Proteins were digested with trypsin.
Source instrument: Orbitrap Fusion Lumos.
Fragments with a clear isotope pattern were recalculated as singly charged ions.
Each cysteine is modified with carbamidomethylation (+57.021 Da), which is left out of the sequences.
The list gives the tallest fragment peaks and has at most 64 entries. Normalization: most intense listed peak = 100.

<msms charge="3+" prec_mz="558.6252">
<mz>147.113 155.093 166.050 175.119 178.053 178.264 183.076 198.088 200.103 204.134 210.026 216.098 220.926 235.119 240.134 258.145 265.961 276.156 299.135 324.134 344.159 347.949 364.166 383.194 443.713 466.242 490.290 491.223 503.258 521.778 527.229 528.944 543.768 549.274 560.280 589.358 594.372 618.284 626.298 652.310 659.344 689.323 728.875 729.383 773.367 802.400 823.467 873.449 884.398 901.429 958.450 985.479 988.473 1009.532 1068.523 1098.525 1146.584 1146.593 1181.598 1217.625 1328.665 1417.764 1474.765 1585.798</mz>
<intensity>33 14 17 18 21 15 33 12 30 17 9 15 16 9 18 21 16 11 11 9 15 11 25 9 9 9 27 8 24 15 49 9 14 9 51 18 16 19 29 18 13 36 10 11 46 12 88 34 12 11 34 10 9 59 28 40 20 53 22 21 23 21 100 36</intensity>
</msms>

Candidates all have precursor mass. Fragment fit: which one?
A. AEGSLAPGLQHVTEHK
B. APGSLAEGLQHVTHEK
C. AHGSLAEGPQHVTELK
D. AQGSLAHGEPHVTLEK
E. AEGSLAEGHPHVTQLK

Pick D, AQGSLAHGEPHVTLEK. The matched b and y ions number 1 for A, 2 for B, 4 for C, 11 for D and 1 for E.

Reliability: 0.99
Identified fragments: 147.113 y1, 276.156 y2, 490.290 y4, 589.358 y5, 823.467 y7, 1009.532 y9, 1146.593 y10, 1217.625 y11, 1474.765 y14, 200.103 b2, 344.159 b4, 258.145 y2-H2O, 728.875 y14-H2O 2+, 729.383 y14-NH3 2+, 1585.798 y15-NH3, 183.076 b2-NH3